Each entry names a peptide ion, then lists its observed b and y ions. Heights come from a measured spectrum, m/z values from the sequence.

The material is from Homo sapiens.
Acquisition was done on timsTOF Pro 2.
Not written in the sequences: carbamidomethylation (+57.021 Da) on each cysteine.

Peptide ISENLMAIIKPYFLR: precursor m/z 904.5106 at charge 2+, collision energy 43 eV
435.271 190 y3;
444.209 568 b4;
557.293 947 b5;
695.388 879 y5;
759.371 190 b7;
823.482 224 y6;
936.567 999 y7;
1120.688 482 y9;
1251.728 568 y10;
1694.930 431 y14

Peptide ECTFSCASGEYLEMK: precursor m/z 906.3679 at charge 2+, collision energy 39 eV
278.153 999 y2;
290.081 266 b2;
391.128 669 b3;
407.196 871 y3;
520.280 422 y4;
538.197 467 b4;
625.229 247 b5;
683.343 110 y5;
869.407 92 y7;
956.439 385 y8;
1027.476 687 y9;
1187.507 880 y10;
1274.539 660 y11;
1405.540 92 b12;
1421.608 550 y12;
1522.655 229 y13

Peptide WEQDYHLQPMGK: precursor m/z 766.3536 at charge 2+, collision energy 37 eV
316.129 406 b2;
335.175 560 y3;
432.228 999 y4;
559.215 252 b4;
560.286 724 y5;
673.370 121 y6;
810.429 110 y7;
859.337 285 b6;
972.421 143 b7;
1088.519 121 y9;
1100.480 373 b8;
1216.578 395 y10;
1328.573 252 b10;
1345.620 121 y11

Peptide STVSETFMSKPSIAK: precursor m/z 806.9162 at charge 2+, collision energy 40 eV
288.155 461 b3;
375.187 461 b4;
418.266 670 y4;
504.230 911 b5;
515.319 999 y5;
605.278 450 b6;
643.414 615 y6;
730.446 593 y7;
752.346 121 b7;
861.486 790 y8;
1008.555 384 y9;
1109.602 110 y10;
1195.566 110 b11;
1238.645 384 y11;
1325.677 549 y12;
1424.745 801 y13;
1466.720 121 b14

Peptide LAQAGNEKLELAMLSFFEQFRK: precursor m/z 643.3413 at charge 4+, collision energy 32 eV
313.187 648 b3;
441.246 659 b5;
501.264 648 y7++;
544.780 659 y8++;
578.341 999 y4;
601.322 132 y9++;
619.841 505 b12++;
707.383 121 y5;
925.510 538 b9;
1054.553 659 b10;
1088.552 779 y8;
1201.636 439 y9;
1332.677 110 y10;
1403.714 648 y11

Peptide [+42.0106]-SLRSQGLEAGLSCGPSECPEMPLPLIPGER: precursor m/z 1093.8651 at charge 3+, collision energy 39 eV
458.236 999 y4;
571.320 442 y5;
784.431 347 b7;
1079.481 484 b20++;
1248.582 263 y23++;
1250.069 568 b23++;
1305.124 105 y24++;
1488.717 389 b28++

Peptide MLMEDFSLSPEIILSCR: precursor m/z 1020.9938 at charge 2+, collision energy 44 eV
245.132 544 b2;
376.172 522 b3;
422.182 522 y3;
505.215 477 b4;
535.266 444 y4;
620.242 744 b5;
648.350 122 y5;
761.434 255 y6;
767.310 300 b6;
854.342 755 b7;
967.426 122 b8;
987.529 999 y8;
1054.458 122 b9;
1074.561 710 y9;
1187.645 400 y10;
1274.677 389 y11;
1421.746 255 y12;
1536.773 344 y13